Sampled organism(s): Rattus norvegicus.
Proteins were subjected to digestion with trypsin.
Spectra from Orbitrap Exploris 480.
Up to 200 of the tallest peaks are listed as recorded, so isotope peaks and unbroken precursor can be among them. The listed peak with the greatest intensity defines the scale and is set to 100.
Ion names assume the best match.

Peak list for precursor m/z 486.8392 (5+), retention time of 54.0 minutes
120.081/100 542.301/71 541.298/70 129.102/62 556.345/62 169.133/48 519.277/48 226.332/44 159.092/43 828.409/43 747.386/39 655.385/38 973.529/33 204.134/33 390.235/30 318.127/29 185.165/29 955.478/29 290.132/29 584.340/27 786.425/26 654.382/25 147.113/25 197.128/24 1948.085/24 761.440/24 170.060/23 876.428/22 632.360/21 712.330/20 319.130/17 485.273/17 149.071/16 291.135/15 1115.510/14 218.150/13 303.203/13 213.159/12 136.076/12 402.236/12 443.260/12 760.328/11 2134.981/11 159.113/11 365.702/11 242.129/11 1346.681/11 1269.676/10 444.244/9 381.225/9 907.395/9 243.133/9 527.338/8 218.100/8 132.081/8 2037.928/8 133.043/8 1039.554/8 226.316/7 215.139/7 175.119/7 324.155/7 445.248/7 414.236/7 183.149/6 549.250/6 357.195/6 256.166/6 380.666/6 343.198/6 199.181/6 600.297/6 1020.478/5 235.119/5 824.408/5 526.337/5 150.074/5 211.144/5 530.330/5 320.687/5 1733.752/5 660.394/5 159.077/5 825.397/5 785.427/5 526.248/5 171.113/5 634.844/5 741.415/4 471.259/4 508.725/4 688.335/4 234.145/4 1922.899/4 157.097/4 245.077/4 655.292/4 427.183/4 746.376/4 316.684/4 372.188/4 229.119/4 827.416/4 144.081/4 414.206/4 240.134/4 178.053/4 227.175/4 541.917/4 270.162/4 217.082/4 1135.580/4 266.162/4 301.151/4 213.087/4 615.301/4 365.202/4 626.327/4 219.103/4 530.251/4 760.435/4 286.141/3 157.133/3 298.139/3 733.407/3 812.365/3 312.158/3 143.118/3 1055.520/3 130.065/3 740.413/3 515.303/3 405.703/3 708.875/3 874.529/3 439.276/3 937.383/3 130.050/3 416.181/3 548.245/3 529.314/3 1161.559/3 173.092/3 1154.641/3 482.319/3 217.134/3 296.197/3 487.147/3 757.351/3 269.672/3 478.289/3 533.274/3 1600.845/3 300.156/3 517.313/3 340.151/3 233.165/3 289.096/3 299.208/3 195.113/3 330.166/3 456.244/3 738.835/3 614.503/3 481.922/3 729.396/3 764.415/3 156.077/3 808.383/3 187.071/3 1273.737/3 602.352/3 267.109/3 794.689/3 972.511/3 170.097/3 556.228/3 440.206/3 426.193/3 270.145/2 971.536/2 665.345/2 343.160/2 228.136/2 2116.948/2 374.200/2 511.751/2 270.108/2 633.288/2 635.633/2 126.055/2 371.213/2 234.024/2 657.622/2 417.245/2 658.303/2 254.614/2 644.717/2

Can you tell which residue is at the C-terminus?
K (lysine).

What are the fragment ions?
147.113 (y1), 234.145 (y2), 402.236 (y4), 530.330 (y5), 827.416 (y7), 955.478 (y8), 1115.510 (y9), 688.335 (y11++), 1922.899 (y15), 2037.928 (y16), 2134.981 (y17), 712.330 (y17+++), 197.128 (b2), 296.197 (b3), 1055.520 (b9), 129.102 (y1-H2O), 405.703 (y7-NH3++), 549.250 (y9-H2O++), 169.133 (a2), 120.081 (F immonium), 133.043 (C(cam) immonium)

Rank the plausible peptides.
VPVPDERFDFLC(cam)QC(cam)HKPASK - 99%
Apparently also in the isolation window: LGKDAVEDLESVGK (3+, m/z 487.26): 171.113 (b2), 204.134 (y2), 299.208 (b3), 303.203 (y3), 390.235 (y4), 414.236 (b4), 485.273 (b5), 519.277 (y5), 584.340 (b6), 632.360 (y6), 747.386 (y7), 828.409 (b8), 876.428 (y8), 1161.559 (y11), 1346.681 (y13)